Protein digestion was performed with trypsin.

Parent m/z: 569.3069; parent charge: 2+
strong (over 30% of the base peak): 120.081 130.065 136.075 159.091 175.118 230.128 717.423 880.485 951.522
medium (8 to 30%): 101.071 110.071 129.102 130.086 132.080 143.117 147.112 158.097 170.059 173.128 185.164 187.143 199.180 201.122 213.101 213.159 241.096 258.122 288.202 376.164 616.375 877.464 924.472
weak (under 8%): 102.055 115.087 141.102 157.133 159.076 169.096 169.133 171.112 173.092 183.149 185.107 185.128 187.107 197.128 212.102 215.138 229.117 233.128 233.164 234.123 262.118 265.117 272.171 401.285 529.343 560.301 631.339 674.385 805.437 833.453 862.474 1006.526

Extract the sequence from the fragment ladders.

The precursor ion at m/z 569.3069 carries charge 2+, so its neutral mass is 1136.599 Da.

y series read C-terminus first; origin at water plus a proton (19.018):
y1 175.118: +156.100 = R
y2 288.202: +113.084 = L/I
y3 401.285: +113.083 = L/I
y4 529.343: +128.058 = Q
y5 616.375: +87.032 = S
y6 717.423: +101.048 = T
y7 880.485: +163.062 = Y
y8 951.522: +71.037 = A
Spacing between the final y ion and MH+: 186.08 = W

The peptide that matches is WAYTSQIIR, with a calculated mass of 1136.598 Da. The ladders do not distinguish L from I.

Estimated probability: 99%
Assigned peaks:
* 880.49 = y7
* 159.09 = imm. W
* 951.52 = y8
* 136.08 = imm. Y
* 175.12 = y1
* 717.42 = y6
* 230.13 = a2
* 258.12 = b2
* 616.38 = y5
* 288.20 = y2
* 101.07 = imm. Q
* 862.47 = y7-18
* 401.29 = y3
* 529.34 = y4
* 560.30 = p-18^2
* 265.12 = internal YT